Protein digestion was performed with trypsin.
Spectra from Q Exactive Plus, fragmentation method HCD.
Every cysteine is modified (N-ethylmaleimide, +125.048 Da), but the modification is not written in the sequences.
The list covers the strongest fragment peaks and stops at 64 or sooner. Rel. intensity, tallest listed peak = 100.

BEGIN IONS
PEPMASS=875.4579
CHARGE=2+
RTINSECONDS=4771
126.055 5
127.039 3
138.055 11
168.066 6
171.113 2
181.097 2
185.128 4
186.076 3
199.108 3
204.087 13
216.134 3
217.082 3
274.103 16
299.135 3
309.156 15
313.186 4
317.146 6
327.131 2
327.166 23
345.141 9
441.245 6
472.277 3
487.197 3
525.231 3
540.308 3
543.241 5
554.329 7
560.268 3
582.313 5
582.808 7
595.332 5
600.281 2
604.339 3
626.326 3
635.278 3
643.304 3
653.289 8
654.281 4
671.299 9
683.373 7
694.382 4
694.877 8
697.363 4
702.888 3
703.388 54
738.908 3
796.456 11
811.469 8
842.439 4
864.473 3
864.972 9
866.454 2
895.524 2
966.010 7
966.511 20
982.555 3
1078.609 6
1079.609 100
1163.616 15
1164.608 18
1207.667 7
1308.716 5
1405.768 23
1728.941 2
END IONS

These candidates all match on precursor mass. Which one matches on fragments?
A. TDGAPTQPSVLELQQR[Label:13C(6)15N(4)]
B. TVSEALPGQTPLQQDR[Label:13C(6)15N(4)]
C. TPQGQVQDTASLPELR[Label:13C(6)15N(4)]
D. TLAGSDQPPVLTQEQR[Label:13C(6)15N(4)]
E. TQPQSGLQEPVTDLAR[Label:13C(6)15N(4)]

A, which is TDGAPTQPSVLELQQR[Label:13C(6)15N(4)]. Totals of matched b and y ions: 21 for A, 1 for B, 3 for C, 2 for D and 2 for E.

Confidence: firm
Matched peaks:
mz,ion
171.113,int. PT-CO
181.097,int. PT-H2O
185.128,y1
199.108,int. PT
217.082,b2
274.103,b3
309.156,int. PTQ-H2O
313.186,y2
317.146,a4
327.131,b4-H2O
327.166,int. PTQ
345.141,b4
441.245,y3
525.231,b6-H2O
540.308,y9++
543.241,b6
554.329,y4
595.332,y10-H2O++
604.339,y10++
643.304,a7
653.289,b7-H2O
671.299,b7
683.373,y5
694.382,y12-H2O++
694.877,y12-NH3++
703.388,y12++
738.908,y13++
796.456,y6
866.454,parent-H2O++
895.524,y7
982.555,y8
1079.609,y9
1207.667,y10
1308.716,y11
1405.768,y12